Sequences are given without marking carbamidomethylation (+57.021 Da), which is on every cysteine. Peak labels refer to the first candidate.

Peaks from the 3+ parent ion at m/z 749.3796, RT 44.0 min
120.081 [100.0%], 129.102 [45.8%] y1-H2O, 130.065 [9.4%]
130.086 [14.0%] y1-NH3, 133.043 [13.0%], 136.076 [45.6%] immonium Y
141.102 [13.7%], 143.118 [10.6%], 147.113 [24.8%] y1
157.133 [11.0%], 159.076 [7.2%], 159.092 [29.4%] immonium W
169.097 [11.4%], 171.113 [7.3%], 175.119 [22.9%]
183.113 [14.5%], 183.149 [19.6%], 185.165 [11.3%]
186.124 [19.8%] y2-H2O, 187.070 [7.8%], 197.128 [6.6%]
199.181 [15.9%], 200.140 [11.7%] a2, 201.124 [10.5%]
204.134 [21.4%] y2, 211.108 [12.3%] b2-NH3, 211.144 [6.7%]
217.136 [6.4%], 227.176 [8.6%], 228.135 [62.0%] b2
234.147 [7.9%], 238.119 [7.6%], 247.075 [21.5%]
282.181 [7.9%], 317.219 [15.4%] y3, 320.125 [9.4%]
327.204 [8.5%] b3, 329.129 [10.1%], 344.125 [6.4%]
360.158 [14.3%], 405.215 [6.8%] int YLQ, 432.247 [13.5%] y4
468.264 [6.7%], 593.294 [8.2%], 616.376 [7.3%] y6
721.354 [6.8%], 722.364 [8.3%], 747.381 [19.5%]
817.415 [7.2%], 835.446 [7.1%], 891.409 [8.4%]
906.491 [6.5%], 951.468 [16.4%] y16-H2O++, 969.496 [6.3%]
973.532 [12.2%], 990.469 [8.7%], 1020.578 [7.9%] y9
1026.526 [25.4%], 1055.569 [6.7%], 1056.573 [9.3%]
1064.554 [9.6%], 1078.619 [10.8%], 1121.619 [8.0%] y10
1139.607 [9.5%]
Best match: INVWDWSSHTYLQAIDLGK
Confidence: 99%
Mods: none; Matched intensity: 39%; Bonds covered: 9 of 18; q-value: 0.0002; Protein match: Methanethiol oxidase (SELENBP1, A0A8V1ABZ5); Position in protein: 213-231; Species: Gallus gallus; Observed mass: 2245.117 Da

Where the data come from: The material is from Gallus gallus. The sample: material: enrichment culture cell pellet from caecal digesta; treatment: 13C-labelled myo-inositol, 1 mM; dose: 1 mM; time: 8 hour incubation; medium: anaerobic minimal medium, 39 °C. Enzymatic digestion was performed using trypsin. Fragmentation was carried out by HCD, with Q Exactive HF as the instrument.